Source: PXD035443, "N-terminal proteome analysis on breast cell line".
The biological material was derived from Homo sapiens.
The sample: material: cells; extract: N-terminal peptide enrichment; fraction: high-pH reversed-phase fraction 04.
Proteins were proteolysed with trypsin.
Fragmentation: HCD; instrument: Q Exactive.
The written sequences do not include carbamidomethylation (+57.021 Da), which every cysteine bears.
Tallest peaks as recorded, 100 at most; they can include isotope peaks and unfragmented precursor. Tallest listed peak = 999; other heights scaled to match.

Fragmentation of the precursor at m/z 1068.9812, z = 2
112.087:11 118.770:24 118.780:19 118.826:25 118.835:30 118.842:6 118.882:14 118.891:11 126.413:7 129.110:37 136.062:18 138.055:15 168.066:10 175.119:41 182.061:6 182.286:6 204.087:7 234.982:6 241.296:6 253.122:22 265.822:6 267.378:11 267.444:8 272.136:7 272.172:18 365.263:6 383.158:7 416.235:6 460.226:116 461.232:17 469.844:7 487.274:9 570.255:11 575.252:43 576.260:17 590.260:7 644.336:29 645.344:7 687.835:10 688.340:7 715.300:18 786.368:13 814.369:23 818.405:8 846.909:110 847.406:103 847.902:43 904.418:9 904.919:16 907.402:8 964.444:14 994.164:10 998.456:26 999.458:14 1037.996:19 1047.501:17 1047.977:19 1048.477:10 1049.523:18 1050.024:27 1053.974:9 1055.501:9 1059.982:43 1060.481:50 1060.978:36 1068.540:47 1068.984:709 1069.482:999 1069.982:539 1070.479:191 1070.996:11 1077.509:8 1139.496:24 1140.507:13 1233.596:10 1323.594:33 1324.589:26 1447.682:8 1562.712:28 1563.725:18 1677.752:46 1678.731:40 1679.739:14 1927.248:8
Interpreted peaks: 112.09 = Imm-R-NH3; 175.12 = y1; 272.14 = y3-NH3; 460.23 = y6; 461.23 = y6 iso1; 570.26 = y13++; 575.25 = y7; 576.26 = y7 iso1; 715.30 = b6; 814.37 = b7; 846.91 = y18++; 847.41 = y18++ iso1; 847.90 = y18++ iso2; 904.42 = y19++; 904.92 = y19++ iso1; 998.46 = b9; 999.46 = b9 iso1; 1059.98 = p-H2O++; 1060.48 = p-H2O++ iso1; 1060.98 = p-H2O++ iso2; 1068.98 = p++; 1069.48 = p++ iso1; 1069.98 = p++ iso2; 1070.48 = p++ iso3; 1077.51 = b10-H2O; 1139.50 = y13; 1140.51 = y13 iso1; 1323.59 = y15; 1324.59 = y15 iso1; 1447.68 = b14; 1562.71 = b15; 1563.73 = b15 iso1; 1677.75 = b16
Peptide call: [+42.0106]-ASEDNRVPSPPPTGDDGGGGGR
Match probability: 0.90
PTMs: acetylation on the N-terminus
Backbone bonds with an ion: 9 of 21
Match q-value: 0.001
Residues whose order the peaks leave open: A1-E3, N5-R6, P8-S9, P10-G14